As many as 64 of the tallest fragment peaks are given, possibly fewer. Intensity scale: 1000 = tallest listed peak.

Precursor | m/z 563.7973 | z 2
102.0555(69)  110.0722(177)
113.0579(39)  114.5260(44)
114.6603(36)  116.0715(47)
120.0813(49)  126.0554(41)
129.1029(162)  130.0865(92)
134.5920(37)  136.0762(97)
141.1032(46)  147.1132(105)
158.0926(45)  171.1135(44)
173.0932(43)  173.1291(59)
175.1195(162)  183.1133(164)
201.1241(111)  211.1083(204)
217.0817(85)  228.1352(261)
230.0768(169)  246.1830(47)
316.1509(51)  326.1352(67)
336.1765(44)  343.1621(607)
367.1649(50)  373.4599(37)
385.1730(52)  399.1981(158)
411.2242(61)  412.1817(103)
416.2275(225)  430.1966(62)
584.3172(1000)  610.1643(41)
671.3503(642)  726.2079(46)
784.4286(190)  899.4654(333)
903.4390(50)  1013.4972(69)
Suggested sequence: LNDLSPAPGSR 0.99
PTMs: none
Chemical formula: C47H79N15O17
Matched intensity: 73%
Backbone bonds with an ion: 7 of 10
Observed mass: 1125.580 Da
Residues the ladder does not order: P6-A7, P8-S10
Interpreted peaks: {"158.0926": "y1-NH3", "173.1291": "internal LS-CO", "175.1195": "y1", "183.1133": "internal LS-H2O", "201.1241": "internal LS", "211.1083": "b2-NH3", "228.1352": "b2", "230.0768": "internal ND", "316.1509": "internal DLS", "326.1352": "b3-NH3", "336.1765": "y7 2+", "343.1621": "b3", "399.1981": "y4-NH3", "416.2275": "y4", "430.1966": "internal NDLS", "584.3172": "y6", "671.3503": "y7", "784.4286": "y8", "899.4654": "y9", "1013.4972": "y10"}

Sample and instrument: The proteins were cleaved with trypsin. How were the spectra acquired? On Q Exactive HF, using HCD.